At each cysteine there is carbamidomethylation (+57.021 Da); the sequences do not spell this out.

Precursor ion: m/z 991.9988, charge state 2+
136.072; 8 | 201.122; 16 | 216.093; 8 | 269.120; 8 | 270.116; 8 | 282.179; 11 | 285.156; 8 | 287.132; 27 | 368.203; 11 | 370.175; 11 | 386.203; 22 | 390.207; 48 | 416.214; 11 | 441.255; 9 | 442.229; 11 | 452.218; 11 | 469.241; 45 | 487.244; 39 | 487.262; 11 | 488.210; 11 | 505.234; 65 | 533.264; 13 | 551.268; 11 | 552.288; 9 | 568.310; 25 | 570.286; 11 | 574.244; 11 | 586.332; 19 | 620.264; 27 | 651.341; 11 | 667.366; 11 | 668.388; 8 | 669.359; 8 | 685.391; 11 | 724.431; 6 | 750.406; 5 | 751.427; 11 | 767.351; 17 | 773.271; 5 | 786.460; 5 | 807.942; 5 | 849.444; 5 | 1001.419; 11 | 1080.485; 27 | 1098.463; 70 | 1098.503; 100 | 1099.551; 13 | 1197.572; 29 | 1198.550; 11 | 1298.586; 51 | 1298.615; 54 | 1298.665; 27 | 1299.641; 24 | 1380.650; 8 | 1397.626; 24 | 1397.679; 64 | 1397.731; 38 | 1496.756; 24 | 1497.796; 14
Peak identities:
| m/z | ion |
|---|---|
| 586.332 | y5 |
| 685.391 | y6 +V |
| 786.460 | y7 +T |
| 849.444 | y16++ |
| 1197.572 | b12 |
| 1298.615 | b13 +T |
| 1397.679 | b14 +V |
| 568.310 | y5-H2O |
| 1380.650 | b14-NH3 |
Candidate: DVAKGSEGENPLTVPGREK
Posterior probability: 55%
Also possible: TVTNAVVTVPAYFNDSQR selected as M+1 (prob. 15%); other (prob. 30%)

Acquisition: The sample comes from Homo sapiens. The digesting enzyme was trypsin. Acquisition was done on TripleTOF 5600.